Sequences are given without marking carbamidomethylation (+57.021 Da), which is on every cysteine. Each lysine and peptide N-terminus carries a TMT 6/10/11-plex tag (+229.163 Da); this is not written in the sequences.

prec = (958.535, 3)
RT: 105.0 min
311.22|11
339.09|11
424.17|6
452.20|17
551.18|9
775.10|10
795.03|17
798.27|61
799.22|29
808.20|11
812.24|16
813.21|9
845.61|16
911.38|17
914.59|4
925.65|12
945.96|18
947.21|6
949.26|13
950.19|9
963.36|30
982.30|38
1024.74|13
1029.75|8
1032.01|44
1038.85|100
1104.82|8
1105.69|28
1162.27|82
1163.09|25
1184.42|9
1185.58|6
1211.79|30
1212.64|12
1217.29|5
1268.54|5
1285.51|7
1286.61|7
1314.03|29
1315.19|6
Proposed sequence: Q(-17.03)GGLLVNFHPSILTCLLPQLTSPR (very low, 25%); alternatively QGGLLVN(-17.03)FHPSILTCLLPQLTSPR (very low, 10%)
Too few site-determining ions to place the modification firmly.
Annotation (best match): 551.18 b4-NH3; 795.03 b13++; 798.27 y7; 799.22 y7 iso1; 845.61 b14++; 911.38 y8; 925.65 b15++; 982.30 b16++; 1024.74 y9; 1029.75 b17-H2O++; 1038.85 b17++; 1184.42 y10; 1185.58 y10 iso1; 1268.54 y11-NH3; 1285.51 y11; 1286.61 y11 iso1

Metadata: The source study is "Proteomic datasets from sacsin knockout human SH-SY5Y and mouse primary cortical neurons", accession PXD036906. Taxon: Mus musculus. Digestion enzyme: trypsin. Fragmented using CID. Fragments were measured at unit resolution, so match them within 0.5 m/z.